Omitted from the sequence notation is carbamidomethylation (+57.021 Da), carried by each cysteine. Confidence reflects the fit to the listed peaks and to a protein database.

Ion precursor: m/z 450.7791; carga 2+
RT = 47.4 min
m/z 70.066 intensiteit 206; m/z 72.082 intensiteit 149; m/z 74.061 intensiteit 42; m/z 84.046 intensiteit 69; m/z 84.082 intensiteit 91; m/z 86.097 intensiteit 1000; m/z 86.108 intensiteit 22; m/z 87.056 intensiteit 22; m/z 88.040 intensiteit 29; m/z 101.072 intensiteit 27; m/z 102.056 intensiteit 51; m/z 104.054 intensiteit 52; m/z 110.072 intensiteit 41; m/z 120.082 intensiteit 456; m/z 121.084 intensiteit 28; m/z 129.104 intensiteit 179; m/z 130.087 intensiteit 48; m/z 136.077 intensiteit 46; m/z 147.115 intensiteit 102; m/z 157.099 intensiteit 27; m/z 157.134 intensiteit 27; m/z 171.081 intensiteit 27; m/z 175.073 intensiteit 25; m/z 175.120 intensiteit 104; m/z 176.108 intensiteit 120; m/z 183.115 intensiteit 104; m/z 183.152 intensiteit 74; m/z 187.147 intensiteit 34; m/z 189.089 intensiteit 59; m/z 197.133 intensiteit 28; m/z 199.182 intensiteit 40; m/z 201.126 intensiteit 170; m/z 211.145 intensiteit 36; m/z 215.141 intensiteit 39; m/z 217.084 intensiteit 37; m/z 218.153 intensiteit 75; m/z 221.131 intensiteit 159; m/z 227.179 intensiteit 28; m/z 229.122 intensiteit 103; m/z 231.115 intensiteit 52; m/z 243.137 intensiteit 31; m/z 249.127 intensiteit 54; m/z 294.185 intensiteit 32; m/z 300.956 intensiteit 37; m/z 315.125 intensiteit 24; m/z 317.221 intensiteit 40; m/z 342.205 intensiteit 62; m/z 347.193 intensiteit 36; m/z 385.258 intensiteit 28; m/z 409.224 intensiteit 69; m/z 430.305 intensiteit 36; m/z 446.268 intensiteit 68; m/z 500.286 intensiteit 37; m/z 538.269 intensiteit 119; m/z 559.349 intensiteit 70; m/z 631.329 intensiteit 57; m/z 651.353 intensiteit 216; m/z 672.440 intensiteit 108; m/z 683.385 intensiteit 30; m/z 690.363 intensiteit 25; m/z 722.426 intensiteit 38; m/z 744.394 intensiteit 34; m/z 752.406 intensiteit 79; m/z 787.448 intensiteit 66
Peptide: LDLLVEAK
P(correct): 0.99
Modifications: none | Molecular formula: C41H73N9O13 | Calculated monoisotopic mass: 899.5328 Da | Mass error: +12.0 ppm | Explained intensity: 46% | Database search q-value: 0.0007 | Measured neutral mass: 899.544 Da | Order not fixed by the main ion series: none
Peak identities:
72.08: immonium V
84.05: immonium E-H2O
84.08: immonium K-NH3
86.10: immonium L/I
88.04: immonium D
102.06: immonium E
129.10: y1-H2O
130.09: y1-NH3
147.12: y1
201.13: a2
218.15: y2
229.12: b2
342.21: b3
347.19: y3
446.27: y4
559.35: y5
672.44: y6
683.39: b6
787.45: y7

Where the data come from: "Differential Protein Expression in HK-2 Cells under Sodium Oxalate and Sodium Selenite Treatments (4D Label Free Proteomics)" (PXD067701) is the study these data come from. The biological source of the sample is Homo sapiens. Proteolytic enzyme: trypsin. Mass spectrometer: Q Exactive. Fragmentation method: HCD.